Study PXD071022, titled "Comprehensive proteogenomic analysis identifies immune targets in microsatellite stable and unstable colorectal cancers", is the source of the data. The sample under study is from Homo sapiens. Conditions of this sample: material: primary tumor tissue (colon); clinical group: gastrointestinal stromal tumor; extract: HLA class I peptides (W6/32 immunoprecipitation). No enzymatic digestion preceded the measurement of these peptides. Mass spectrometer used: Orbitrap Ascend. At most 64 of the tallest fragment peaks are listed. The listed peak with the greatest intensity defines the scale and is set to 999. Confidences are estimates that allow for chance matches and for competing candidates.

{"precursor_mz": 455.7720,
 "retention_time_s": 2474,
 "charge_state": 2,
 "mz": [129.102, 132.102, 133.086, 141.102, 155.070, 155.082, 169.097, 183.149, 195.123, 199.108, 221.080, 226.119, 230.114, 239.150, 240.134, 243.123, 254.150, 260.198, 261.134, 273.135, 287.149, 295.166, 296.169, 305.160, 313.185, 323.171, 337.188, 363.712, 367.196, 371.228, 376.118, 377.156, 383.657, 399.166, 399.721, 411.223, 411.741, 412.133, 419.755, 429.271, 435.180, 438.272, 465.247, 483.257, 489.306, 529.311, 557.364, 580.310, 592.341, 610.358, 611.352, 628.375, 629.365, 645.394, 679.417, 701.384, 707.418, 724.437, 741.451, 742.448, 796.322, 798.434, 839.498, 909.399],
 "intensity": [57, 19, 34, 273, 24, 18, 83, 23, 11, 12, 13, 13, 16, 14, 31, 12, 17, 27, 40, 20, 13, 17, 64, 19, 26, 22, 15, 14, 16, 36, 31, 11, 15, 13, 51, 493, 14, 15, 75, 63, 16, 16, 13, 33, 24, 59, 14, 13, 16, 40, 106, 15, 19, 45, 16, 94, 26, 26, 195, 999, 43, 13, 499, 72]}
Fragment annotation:
132.102: y(1)
260.198: y(2)
489.306: y(4)
645.394: y(6)
742.448: y(7)
839.498: y(8)
169.097: b(2)
323.171: b(4)
371.228: y(3)-NH3
724.437: y(7)-H2O
411.741: y(8)-NH3 2+
305.160: b(4)-H2O
141.102: a(2)
155.082: int(PG)
230.114: int(TQ)
254.150: int(PGV)
483.257: int(PGVTQ)
580.310: int(PPGVTQ)
611.352: int(PGVTQK)
Candidates:
#1 APPGVTQKL: 0.99
Calculated monoisotopic mass: 909.5284 Da | Intensity explained: 55% | Bond coverage: 7 of 8 | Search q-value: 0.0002 | Source protein: LIM and cysteine-rich domains protein 1 (LMCD1, Q9NZU5) | Protein positions: 121-129 | Order not fixed by the main ion series: T6-Q7